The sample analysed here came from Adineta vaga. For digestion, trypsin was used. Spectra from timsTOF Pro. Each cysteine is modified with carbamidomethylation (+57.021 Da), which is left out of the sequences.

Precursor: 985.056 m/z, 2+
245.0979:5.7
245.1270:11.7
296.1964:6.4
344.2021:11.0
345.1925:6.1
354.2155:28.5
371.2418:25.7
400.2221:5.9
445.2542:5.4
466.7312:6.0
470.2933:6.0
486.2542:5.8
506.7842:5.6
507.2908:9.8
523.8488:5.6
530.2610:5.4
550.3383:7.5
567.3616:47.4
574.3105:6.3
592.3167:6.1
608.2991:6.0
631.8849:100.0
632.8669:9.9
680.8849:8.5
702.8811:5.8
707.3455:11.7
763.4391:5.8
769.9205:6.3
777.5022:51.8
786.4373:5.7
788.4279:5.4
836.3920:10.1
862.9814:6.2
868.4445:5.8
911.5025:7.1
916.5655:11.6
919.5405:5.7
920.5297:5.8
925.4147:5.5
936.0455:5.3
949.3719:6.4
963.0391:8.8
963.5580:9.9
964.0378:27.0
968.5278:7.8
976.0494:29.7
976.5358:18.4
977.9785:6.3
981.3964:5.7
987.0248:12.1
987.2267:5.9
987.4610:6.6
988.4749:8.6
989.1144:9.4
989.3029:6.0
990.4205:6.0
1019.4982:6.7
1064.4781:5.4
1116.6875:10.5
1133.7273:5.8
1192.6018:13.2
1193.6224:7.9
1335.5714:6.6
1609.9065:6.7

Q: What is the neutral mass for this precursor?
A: 1968.097 Da [(m/z − 1.00728) × 2].

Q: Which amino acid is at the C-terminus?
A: That is arginine (R).

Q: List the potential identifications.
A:
1. MLVTFDESLRPLPVPVR (prob. 0.99)

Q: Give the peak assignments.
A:
| m/z | ion |
|---|---|
| 631.8849 | y11++ |
| 777.5022 | y7 |
| 567.3616 | y5 |
| 976.0494 | p-H2O++ |
| 354.2155 | y3-NH3 |
| 371.2418 | y3 |
| 976.5358 | p-NH3++ |
| 1192.6018 | b10 |
| 707.3455 | b6 |
| 245.1270 | b2 |
| 916.5655 | y8-NH3 |
| 344.2021 | b3 |
| 1116.6875 | y10-NH3 |
| 836.3920 | b7 |
| 680.8849 | y12-NH3++ |
| 550.3383 | y5-NH3 |
| 296.1964 | int. VPV |
| 574.3105 | b5-H2O |
| 862.9814 | y15++ |
| 592.3167 | b5 |
| 1133.7273 | y10 |
| 919.5405 | y16++ |
| 523.8488 | y9++ |
| 445.2542 | b4 |

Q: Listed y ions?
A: y3, y5, y7, y9, y10, y11, y15 and y16.

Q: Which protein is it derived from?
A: 26S proteasome non-ATPase regulatory subunit 2 (EDS130_LOCUS25420, A0A814WBX1, Adineta ricciae), residues 818 to 834; it is shared, with other genes numbering 2.